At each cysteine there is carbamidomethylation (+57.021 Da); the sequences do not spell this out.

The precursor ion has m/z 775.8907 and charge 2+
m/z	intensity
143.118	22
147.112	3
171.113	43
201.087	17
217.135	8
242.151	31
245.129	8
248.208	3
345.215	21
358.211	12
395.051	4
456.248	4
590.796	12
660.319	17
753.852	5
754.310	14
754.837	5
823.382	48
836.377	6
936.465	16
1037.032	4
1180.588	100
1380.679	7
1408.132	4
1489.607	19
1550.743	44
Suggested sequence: AVAEPFIYGEEPTK 99%
Modified residues: none
Chemical formula: C72H107N15O23
Precursor error: +0.3 ppm
Bond coverage: 8 of 13
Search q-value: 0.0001
Protein: Ankyrin repeat and LEM domain-containing protein 2-like (LOC113499885, A0A7E5W6Y9)
Species: Trichoplusia ni
Neutral mass: 1549.767 Da
Assigned peaks:
147.112 → y1
345.215 → y3
660.319 → y6
823.382 → y7
936.465 → y8
1180.588 → y10
590.796 → y10^2+
1380.679 → y12
171.113 → b2
242.151 → b3
456.248 → y4-H2O
143.118 → a2
201.087 → int(AE)
217.135 → int(PF-CO)
245.129 → int(PF)
358.211 → int(PFI)

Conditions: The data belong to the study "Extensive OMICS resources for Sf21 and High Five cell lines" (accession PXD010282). The study covers Spodoptera frugiperda and Trichoplusia ni. Experimental condition: strain: High Five; material: cells; extract: tryptic peptides, high pH reversed-phase prefractionated; method: MaxQuant Andromeda peak list, HCD FTMS. Cleaved with trypsin. These are deconvoluted peaks, so an ion of higher charge, the precursor included, can appear at its 1+ m/z.